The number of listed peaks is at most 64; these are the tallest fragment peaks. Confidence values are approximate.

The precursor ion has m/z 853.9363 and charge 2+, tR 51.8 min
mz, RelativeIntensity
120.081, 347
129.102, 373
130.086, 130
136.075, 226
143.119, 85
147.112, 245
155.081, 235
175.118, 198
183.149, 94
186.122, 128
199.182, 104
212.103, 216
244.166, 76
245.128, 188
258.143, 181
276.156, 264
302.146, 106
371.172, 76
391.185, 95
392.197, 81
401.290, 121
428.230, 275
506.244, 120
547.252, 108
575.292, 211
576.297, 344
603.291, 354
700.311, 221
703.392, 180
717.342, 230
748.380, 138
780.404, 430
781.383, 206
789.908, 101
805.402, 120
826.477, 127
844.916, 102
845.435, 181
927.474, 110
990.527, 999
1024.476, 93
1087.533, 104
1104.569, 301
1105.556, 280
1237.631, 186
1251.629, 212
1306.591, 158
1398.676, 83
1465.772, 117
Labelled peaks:
y1 147.112
y2 276.156
y3 391.185
y5 576.297
y7 780.404
y9 990.527
y10 1104.569
y11 1251.629
y13²⁺ 748.380
y15²⁺ 805.402
b2 155.081
b3 212.103
b6 603.291
b7 717.342
b9 927.474
y1-H2O 129.102
y1-NH3 130.086
y2-H2O 258.143
y10-NH3 1087.533
b7-NH3 700.311
parent-H2O²⁺ 844.916
internal GK 186.122
internal PF 245.128
internal PFF 392.197
immonium F 120.081
Potential peptides:
  PGGPFFNPLGFGKDEK, 90%
PTMs: none | Calculated monoisotopic mass: 1705.8464 Da | Precursor mass error: +6.8 ppm | Bonds covered: 11 of 15 | From protein: Photosystem I chlorophyll a/b-binding protein 3-1, chloroplastic (LHCA3, Q9SY97) | Position in protein: 201-216 | Observed mass: 1705.858 Da | Peptide ends: one end was not made by the enzyme

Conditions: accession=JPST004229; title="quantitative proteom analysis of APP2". Material from Arabidopsis thaliana was analysed. The study examines how Rubisco large subunit (RbcL) in Arabidopsis is processed at its N-terminus by chloroplast aminopeptidases (MetAP1C, AMPP2) and the acetyltransferase GNAT7. It asks how disrupting this pathway affects Rubisco assembly, stimulation and stability. This dataset is a quantitative proteome analysis related to AMPP2. The protein sample was treated with trypsin for digestion. The mass spectrometer used was Orbitrap Exploris 480, with HCD as the fragmentation method.